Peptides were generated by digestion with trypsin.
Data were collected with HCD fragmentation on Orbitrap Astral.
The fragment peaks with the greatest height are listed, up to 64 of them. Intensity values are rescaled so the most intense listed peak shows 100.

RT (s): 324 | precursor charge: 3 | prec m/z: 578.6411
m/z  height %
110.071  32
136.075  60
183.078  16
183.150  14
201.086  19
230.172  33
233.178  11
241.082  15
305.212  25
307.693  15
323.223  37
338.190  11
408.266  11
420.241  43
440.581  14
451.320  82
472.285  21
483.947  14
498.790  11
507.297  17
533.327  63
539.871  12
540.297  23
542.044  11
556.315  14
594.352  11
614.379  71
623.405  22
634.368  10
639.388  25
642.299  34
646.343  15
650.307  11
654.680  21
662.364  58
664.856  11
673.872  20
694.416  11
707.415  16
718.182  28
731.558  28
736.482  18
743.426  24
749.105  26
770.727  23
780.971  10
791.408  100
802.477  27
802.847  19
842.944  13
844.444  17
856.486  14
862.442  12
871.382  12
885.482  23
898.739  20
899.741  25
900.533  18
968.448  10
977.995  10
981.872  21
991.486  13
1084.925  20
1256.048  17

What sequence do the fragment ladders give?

The precursor sits at m/z 578.6411 with charge 3+, so the neutral mass is 1732.901 Da.

We read the y series from the C-terminus, starting from water plus a proton (19.018):
y1 451.320: +432.302 = K(+304.21)
y2 614.379: +163.059 = Y
y3 743.426: +129.047 = E
From the end of the y ladder to the whole peptide (MH+): 990.48 = an unread stretch

Starting from a proton (1.007), the b series reads from the N-terminus:
b1 420.241: +419.234 = D with the terminal +304.21
b2 533.327: +113.086 = L/I
b3 662.364: +129.037 = E
b4 791.408: +129.044 = E
b5 862.442: +71.034 = A
b6 991.486: +129.044 = E
Beyond the last b ion, up to the whole peptide (MH+, less water): 724.41 = an unread stretch

The matching peptide is [TMTpro]-DLEEAEEYK[TMTpro]; 1732.902 Da is its calculated mass. The masses do not tell L from I, so that choice is not read from the ladders.

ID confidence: 0.99
Labelled peaks: 451.320 y1 | 614.379 y2 | 307.693 y2²⁺ | 743.426 y3 | 420.241 b1 | 533.327 b2 | 662.364 b3 | 791.408 b4 | 862.442 b5 | 991.486 b6 | 844.444 b5-H2O | 634.368 a3 | 136.075 Y immonium | 305.212 intact tag